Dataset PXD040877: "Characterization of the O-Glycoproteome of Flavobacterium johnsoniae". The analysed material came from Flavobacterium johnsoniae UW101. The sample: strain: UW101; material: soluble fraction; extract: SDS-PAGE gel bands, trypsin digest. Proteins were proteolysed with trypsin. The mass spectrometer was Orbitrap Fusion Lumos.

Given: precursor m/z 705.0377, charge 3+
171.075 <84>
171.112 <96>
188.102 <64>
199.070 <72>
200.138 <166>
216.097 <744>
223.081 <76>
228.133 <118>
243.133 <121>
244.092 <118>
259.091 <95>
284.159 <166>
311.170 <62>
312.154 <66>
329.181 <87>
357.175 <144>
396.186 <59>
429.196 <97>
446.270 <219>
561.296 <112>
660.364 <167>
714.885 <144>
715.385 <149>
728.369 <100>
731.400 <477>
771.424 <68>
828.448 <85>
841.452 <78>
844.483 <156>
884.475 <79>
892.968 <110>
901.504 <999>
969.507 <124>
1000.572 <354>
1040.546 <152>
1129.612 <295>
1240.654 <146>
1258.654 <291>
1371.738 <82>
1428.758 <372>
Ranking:
1) TNIENIGLEEVGIAVDR(+28.03)DK [85%]
2) something unlisted [15%]
Modifications: dimethylation on R17; Precursor mass error: -7.1 ppm; Intensity explained: 88%; Backbone bonds with an ion: 15 of 18; Protein: Dihydrolipoyl dehydrogenase (Fjoh_4676, A5FAU2); Neutral mass: 2112.091 Da; Residues whose order the peaks leave open: T1-N2, R17-K19
Peak identities:
171.11 → int IG
188.10 → a2+
199.07 → b2-NH3+
200.14 → int NI-CO
216.10 → b2+
228.13 → int NI
243.13 → int IE
244.09 → int EN
259.09 → int EE
311.17 → b3-H2O+
312.15 → b3-NH3+
329.18 → b3+
357.18 → int NIE
429.20 → int GLEE
446.27 → y3+
561.30 → y4+
660.36 → y5+
714.89 → y13++
715.39 → y13++ isotope
731.40 → y6+
771.42 → y14++
828.45 → y15++
844.48 → y7+
884.48 → y8-NH3+
892.97 → y16++
901.50 → y8+
1000.57 → y9+
1129.61 → y10+
1240.65 → y11-H2O+
1258.65 → y11+
1371.74 → y12+
1428.76 → y13+